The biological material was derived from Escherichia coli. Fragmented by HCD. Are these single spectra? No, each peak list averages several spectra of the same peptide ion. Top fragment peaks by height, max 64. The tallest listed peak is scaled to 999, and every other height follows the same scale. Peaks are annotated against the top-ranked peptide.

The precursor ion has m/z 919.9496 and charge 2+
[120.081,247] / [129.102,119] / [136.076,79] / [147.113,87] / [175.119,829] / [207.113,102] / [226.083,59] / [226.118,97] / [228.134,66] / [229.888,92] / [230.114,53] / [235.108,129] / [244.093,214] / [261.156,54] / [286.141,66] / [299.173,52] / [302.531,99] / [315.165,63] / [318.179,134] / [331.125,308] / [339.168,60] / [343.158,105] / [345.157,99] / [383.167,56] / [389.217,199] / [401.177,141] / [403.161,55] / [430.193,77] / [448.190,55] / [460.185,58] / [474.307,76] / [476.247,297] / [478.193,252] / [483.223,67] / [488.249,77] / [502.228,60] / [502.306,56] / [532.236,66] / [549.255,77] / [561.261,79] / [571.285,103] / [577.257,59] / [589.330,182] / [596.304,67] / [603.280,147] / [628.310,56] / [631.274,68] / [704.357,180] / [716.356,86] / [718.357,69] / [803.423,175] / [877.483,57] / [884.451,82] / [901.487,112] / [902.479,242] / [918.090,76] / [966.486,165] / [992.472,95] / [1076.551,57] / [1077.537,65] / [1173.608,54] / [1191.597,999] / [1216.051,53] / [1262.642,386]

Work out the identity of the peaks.
147.113 -> y1; 261.156 -> y3; 318.179 -> y4; 389.217 -> y5; 476.247 -> y6; 589.330 -> y7; 704.357 -> y8; 803.423 -> y9; 966.486 -> y10; 1191.597 -> y12; 596.304 -> y12++; 1262.642 -> y13; 235.108 -> b2; 478.193 -> b4; 577.257 -> b5; 129.102 -> y1-H2O; 345.157 -> b3-H2O; 460.185 -> b4-H2O; 631.274 -> b6-NH3; 207.113 -> a2; 226.118 -> internal PQ; 244.093 -> internal QD; 286.141 -> internal DVA; 331.125 -> internal SQD; 343.158 -> internal QDV; 430.193 -> internal SQDV; 488.249 -> internal PQYV; 603.280 -> internal PQYVD; 716.356 -> internal PQYVDI; 120.081 -> imm. F; 136.076 -> imm. Y

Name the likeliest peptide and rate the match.
FSQDVAPQYVDISAGGGK - very strong, 99%